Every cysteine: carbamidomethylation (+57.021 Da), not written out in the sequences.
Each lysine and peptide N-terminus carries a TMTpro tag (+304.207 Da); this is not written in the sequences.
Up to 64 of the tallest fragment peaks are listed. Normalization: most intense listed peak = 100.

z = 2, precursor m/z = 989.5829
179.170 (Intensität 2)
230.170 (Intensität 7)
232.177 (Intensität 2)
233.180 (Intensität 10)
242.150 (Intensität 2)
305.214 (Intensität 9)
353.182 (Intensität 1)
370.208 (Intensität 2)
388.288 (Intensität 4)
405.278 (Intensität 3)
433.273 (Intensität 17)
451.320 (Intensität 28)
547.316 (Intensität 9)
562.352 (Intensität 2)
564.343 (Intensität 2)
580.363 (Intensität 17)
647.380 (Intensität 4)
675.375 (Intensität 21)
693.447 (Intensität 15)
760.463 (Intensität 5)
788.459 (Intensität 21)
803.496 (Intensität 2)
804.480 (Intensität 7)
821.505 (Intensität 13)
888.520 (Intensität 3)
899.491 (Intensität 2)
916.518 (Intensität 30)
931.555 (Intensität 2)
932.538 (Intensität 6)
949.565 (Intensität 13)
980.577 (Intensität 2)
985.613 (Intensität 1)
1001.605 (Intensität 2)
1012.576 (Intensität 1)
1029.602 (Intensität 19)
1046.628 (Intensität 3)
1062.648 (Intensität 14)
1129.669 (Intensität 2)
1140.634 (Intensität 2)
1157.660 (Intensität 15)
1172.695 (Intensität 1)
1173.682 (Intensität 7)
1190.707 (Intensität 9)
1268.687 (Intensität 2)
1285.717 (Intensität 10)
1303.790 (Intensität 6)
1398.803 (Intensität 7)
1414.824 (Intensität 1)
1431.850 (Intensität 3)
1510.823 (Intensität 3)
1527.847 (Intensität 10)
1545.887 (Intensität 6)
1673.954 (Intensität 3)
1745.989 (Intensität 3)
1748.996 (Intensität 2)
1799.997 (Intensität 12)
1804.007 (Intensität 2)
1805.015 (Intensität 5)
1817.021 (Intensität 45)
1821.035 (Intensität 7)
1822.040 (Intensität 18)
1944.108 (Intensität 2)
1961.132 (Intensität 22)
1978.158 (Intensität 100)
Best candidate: QNQLQLQQLEK
Estimated confidence: 99%
Mods: only the fixed ones; Chemical formula: C74[13C]14H150N20[15N]4O26; Calculated monoisotopic mass: 1977.1504 Da; Precursor error: +0.4 ppm; Explained intensity: 75%; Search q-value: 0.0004; Source protein: Nestin (NES, A0A9F2R6X5); Location: 227-237; Residues whose order the peaks leave open: none
Annotation: 1978.158 = p, 916.518 = b5, 451.320 = y1, 788.459 = b4, 675.375 = b3, 1029.602 = b6, 580.363 = y2, 433.273 = b1, 693.447 = y3, 1157.660 = b7, 1062.648 = y6, 821.505 = y4, 949.565 = y5, 1285.717 = b8, 1527.847 = b10, 1190.707 = y7, 547.316 = b2, 305.214 = cleaved tag, 804.480 = y4-NH3, 1173.682 = y7-NH3, 1398.803 = b9, 1303.790 = y8, 1545.887 = y10, 932.538 = y5-NH3, 760.463 = a4, 647.380 = a3, 888.520 = a5, 405.278 = a1, 1510.823 = b10-NH3, 1431.850 = y9, 931.555 = y5-H2O, 980.577 = p-H2O 2+, 899.491 = b5-NH3, 1140.634 = b7-NH3, 803.496 = y4-H2O, 1001.605 = a6, 562.352 = y2-H2O, 370.208 = internal QLQ, 1129.669 = a7, 242.150 = internal QL, 1268.687 = b8-NH3, 1172.695 = y7-H2O, 1012.576 = b6-NH3, 1414.824 = y9-NH3

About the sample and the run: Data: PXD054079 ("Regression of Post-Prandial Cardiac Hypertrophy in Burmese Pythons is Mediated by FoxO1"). This sample is of Python bivittatus origin. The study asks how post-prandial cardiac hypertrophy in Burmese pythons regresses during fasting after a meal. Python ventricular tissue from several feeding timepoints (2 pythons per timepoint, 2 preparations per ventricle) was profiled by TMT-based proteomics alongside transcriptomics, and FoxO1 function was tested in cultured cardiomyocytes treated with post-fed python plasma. The sample: material: heart ventricle tissue; mixed: pooled feeding timepoints (TMT multiplex). Proteins were cut into peptides with trypsin. The peptides were measured on Q Exactive HF-X. The software merged each recognised isotope cluster into one peak at charge 1.